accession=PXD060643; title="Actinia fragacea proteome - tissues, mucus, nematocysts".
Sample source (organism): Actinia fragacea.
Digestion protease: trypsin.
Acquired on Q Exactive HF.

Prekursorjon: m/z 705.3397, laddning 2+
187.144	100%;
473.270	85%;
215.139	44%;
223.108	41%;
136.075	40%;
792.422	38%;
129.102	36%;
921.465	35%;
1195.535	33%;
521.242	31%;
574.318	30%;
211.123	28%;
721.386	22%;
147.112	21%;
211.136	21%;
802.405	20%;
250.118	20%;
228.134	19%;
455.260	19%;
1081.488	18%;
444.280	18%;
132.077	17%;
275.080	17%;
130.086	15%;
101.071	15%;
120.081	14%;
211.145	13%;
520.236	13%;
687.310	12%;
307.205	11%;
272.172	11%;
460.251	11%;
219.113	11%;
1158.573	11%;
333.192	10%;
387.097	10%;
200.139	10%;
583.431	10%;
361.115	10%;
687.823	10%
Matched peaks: 147.112 y(1) +K | 473.270 y(4) +PTQ | 574.318 y(5) +T | 721.386 y(6) +F | 792.422 y(7) +A | 921.465 y(8) +E | 1081.488 y(9) +C(cam) | 1195.535 y(10) +N | 215.139 b(2) +TL | 129.102 y(1)-H2O | 130.086 y(1)-NH3 | 455.260 y(4)-H2O | 187.144 a(2) | 200.139 internal-LN-CO | 219.113 internal-AF | 228.134 internal-LN | 275.080 internal-NC(cam) | 361.115 internal-C(cam)EA | 101.071 imm. Q | 120.081 imm. F
Leading candidate: TLNC(cam)EAFTPTQK [0.99]
PTMs: carbamidomethylation on C4
Elemental formula: C60H96N16O21S
Calculated monoisotopic mass: 1408.6657 Da
Intensity explained: 62%
Bonds covered: 8 of 11
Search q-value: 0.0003
Protein: Protein Smaug homolog 1-like (LOC116305253, A0A6P8IUK8)
Neutral mass: 1408.665 Da
Residues the ladder does not order: T1-L2, P9-Q11